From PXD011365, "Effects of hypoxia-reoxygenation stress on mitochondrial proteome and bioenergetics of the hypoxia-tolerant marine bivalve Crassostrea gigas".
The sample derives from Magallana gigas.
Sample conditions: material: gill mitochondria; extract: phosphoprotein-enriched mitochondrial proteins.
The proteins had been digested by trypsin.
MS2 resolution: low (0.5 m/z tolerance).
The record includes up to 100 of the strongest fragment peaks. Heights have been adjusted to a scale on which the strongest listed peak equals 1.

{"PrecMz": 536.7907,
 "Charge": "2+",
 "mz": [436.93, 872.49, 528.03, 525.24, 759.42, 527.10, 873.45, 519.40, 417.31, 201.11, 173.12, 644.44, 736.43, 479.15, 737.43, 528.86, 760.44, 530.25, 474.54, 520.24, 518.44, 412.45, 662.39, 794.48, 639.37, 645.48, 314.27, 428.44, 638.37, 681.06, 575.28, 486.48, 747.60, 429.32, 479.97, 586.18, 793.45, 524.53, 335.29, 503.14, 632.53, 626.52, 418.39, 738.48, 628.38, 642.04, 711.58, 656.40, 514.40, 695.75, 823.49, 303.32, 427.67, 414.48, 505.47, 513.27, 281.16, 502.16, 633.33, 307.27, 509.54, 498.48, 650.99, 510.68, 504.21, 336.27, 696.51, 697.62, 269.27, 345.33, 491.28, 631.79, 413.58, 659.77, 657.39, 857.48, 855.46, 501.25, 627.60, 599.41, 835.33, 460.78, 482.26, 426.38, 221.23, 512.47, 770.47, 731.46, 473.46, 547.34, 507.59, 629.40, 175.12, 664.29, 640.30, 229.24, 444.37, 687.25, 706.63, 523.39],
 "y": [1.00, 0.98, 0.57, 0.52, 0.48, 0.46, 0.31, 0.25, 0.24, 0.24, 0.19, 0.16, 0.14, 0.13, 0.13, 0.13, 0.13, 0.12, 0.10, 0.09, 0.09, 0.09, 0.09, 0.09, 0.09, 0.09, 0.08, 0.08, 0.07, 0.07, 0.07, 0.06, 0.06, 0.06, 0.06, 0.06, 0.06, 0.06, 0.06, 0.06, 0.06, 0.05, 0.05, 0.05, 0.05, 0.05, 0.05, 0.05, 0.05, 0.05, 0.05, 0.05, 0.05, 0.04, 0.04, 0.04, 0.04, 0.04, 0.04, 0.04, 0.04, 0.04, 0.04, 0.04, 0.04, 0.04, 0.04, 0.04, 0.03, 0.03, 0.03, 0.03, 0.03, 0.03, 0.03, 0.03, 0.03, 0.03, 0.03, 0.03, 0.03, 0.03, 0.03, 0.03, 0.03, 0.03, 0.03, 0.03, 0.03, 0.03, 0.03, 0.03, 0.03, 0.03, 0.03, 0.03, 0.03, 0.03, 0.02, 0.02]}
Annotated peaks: 175.12 (y1+); 303.32 (y2+); 417.31 (y3+); 530.25 (y4+); 644.44 (y5+); 759.42 (y6+); 872.49 (y7+); 436.93 (y7++); 201.11 (b2+); 314.27 (b3+); 656.40 (b6+); 770.47 (b7+); 525.24 (b5-H2O+); 638.37 (b6-H2O+); 639.37 (b6-NH3+); 173.12 (a2+); 528.03 (precursor-H2O++); 418.39 (y3+ 13C); 640.30 (b6-NH3+ 13C); 645.48 (y5+ 13C); 760.44 (y6+ 13C); 873.45 (y7+ 13C)
Suggested sequence: TVIDNLNQR
Est. probability: 99%
Elemental formula: C44H77N15O16
Calculated mass: 1071.5673 Da
Precursor mass error: -0.4 ppm
Cleavages seen: 7 of 8
Order taken from the database: T1-V2